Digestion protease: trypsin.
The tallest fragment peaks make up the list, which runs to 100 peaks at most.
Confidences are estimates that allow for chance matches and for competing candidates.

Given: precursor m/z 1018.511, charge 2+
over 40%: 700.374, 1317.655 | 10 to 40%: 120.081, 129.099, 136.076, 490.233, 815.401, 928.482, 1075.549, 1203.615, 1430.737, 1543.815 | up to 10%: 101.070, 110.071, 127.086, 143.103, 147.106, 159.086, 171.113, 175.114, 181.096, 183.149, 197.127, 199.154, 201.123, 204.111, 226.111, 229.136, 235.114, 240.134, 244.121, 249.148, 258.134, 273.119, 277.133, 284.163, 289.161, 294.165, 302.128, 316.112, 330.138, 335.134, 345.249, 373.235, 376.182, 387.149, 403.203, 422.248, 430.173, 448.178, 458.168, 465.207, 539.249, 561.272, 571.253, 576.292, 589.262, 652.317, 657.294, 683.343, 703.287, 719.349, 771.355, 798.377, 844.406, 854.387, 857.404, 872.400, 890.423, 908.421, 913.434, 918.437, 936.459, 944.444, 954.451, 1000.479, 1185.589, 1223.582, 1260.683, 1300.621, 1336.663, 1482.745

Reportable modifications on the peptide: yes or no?
Nope.

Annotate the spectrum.
289.161 is y2 +NR; 403.203 is y3 +N; 490.233 is y4 +S; 700.374 is y6 +PI; 815.401 is y7 +D; 928.482 is y8 +L; 1075.549 is y9 +F; 1203.615 is y10 +Q; 1317.655 is y11 +N; 1430.737 is y12 +L; 1543.815 is y13 +L; 273.119 is b3 +SAN; 330.138 is b4 +G; 1336.663 is b12; 683.343 is y6-17; 798.377 is y7-17; 1185.589 is y10-18; 1300.621 is y11-17; 589.262 is b6-17; 944.444 is b9-17; 201.123 is internal-IS; 335.134 is internal-NGY; 101.070 is immonium Q; 120.081 is immonium F; 136.076 is immonium Y

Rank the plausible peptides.
SANGYLLNQFLDPISNNR
Estimated probability: 99%
Competing matches: none

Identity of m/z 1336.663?
The ion b12 gives the peak at m/z 1336.663; it corresponds to the first 12 residues (SANGYLLNQFLD), charge 1+.